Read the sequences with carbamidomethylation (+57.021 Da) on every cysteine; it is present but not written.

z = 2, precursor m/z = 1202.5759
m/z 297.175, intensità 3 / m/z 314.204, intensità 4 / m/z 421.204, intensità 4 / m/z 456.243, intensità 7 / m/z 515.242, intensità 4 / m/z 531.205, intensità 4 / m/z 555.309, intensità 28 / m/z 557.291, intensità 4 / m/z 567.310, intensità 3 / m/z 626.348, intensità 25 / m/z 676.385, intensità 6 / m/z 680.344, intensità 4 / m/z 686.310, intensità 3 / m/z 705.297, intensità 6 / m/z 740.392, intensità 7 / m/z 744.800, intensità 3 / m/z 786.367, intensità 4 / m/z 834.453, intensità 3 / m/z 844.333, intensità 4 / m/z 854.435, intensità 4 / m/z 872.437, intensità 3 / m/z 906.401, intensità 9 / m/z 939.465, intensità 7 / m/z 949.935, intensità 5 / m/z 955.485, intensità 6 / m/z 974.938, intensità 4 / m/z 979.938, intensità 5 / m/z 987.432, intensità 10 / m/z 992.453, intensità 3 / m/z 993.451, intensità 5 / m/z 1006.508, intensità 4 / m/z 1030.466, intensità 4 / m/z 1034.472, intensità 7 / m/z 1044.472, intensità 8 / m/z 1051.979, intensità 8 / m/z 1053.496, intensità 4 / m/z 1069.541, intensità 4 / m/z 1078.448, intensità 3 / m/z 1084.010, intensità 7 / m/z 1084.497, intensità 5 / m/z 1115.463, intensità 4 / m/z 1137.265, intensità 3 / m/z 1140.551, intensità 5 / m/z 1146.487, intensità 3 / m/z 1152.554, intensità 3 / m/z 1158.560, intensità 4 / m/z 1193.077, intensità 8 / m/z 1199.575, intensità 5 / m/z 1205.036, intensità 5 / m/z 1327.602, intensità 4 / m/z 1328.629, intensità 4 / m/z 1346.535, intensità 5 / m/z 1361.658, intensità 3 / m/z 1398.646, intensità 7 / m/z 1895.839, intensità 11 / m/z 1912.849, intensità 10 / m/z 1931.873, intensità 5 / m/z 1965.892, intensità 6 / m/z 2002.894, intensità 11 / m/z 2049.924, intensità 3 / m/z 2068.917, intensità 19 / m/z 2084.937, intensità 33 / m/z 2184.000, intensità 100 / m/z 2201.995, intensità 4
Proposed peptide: LVQDVANNTNEEAGDGTTTATVLA 0.99
Modifications: none; Molecular formula: C98H162N28O42; Monoisotopic mass: 2403.1401 Da; Error: -1.2 ppm; Matched intensity: 50%; Species: Mus musculus
Peak identities: 676.385 [y7]; 834.453 [y9]; 1006.508 [y11]; 456.243 [b4]; 555.309 [b5]; 626.348 [b6]; 740.392 [b7]; 854.435 [b8]; 955.485 [b9]; 1327.602 [b12]; 1398.646 [b13]; 2201.995 [b22]; 1931.873 [y20-NH3]; 1912.849 [b19-H2O]; 2084.937 [b21-H2O]; 2184.000 [b22-H2O]; 314.204 [internal TVL]

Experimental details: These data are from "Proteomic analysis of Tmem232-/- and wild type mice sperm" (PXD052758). Organism: Mus musculus. Experimental condition: material: sperm from caudal epididymis; time: 8 weeks old; multiplexed genotypes: Tmem232 knockout and wild type. The proteins underwent trypsin digestion. Mass spectrometer used: timsTOF Pro. Peaks come from MaxQuant's processed lists, in which most multiply charged fragments are given as 1+.